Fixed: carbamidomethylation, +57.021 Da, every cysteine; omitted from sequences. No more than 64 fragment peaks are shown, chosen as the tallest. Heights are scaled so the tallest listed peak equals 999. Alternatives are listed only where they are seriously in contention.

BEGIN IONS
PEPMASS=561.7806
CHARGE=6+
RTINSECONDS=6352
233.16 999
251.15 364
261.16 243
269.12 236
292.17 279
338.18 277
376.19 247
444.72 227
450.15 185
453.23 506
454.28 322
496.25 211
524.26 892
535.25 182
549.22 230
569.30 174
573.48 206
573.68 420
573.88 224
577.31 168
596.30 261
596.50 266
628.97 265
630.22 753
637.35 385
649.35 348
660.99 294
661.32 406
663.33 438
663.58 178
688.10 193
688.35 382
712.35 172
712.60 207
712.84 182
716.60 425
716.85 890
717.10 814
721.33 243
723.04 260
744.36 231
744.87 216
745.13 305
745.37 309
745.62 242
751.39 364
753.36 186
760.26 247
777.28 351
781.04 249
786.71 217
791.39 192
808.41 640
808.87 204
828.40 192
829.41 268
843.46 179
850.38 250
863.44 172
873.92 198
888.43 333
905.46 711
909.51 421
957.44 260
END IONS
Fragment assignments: 454.28 -> y4, 569.30 -> y5, 828.40 -> y7, 957.44 -> y8, 753.36 -> y12²⁺, 873.92 -> y14²⁺, 660.99 -> y16³⁺, 786.71 -> y19³⁺, 829.41 -> y20³⁺, 744.36 -> y12-H2O²⁺, 808.87 -> y13-NH3²⁺, 661.32 -> y16³⁺ isotope
Possible sequences:
* ELFLDVYKEFTPHLQEQYKECVDHVAK	90%
Modified residues: only the fixed ones | Molecular formula: C154H229N37O46S | Calculated mass: 3364.6438 Da | Intensity explained: 14% | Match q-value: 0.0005 | Neutral mass: 3364.640 Da | Order taken from the database: E1-Y7, E9-T11, P12-H13, L14-Q15, E16-K19, C21-V22, H24-K27

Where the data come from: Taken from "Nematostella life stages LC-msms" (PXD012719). Sample origin: Nematostella vectensis. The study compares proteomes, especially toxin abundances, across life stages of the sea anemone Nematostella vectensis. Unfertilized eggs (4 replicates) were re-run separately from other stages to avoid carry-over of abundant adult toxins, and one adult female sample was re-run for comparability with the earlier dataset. Digestion protease: trypsin. Precursors were fragmented using HCD; instrument: Q Exactive.